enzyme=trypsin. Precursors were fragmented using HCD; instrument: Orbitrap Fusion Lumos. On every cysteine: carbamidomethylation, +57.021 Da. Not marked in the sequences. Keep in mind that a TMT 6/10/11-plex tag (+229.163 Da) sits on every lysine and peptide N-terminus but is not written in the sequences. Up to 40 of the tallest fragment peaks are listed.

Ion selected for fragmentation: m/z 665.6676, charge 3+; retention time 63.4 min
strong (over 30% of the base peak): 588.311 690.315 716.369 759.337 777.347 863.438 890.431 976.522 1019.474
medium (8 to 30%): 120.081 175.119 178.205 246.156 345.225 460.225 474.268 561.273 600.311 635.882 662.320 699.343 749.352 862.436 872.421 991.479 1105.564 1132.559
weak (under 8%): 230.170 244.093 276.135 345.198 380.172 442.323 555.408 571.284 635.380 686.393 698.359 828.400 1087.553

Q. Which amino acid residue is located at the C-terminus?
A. R, that is, arginine.

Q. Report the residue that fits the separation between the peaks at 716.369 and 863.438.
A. For a gap of 147.069, the match is phenylalanine (F), with residue mass 147.068.

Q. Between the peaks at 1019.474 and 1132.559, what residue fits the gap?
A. Gap of 113.085 observed, consistent with residue mass 113.084 for leucine or isoleucine (L/I).

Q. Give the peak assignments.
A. 175.119 is y(1)+, 246.156 is y(2)+, 345.225 is y(3)+, 474.268 is y(4)+, 588.311 is y(5)+, 716.369 is y(6)+, 863.438 is y(7)+, 976.522 is y(8)+, 1105.564 is y(9)+, 345.198 is b(1)+, 460.225 is b(2)+, 561.273 is b(3)+, 690.315 is b(4)+, 777.347 is b(5)+, 890.431 is b(6)+, 1019.474 is b(7)+, 1132.559 is b(8)+, 571.284 is y(5)-NH3+, 698.359 is y(6)-H2O+, 699.343 is y(6)-NH3+, 1087.553 is y(9)-H2O+, 759.337 is b(5)-H2O+, 872.421 is b(6)-H2O+, 662.320 is a(4)+, 749.352 is a(5)+, 862.436 is a(6)+, 991.479 is a(7)+, 244.093 is int NE, 276.135 is int FQ, 120.081 is immonium F, 230.170 is tag ion

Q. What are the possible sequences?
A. DDTESLEIFQNEVAR - 0.99

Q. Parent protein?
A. Endoplasmic reticulum resident protein 44 (Erp44, Q9D1Q6), residues 271 to 285.

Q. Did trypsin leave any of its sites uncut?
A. No.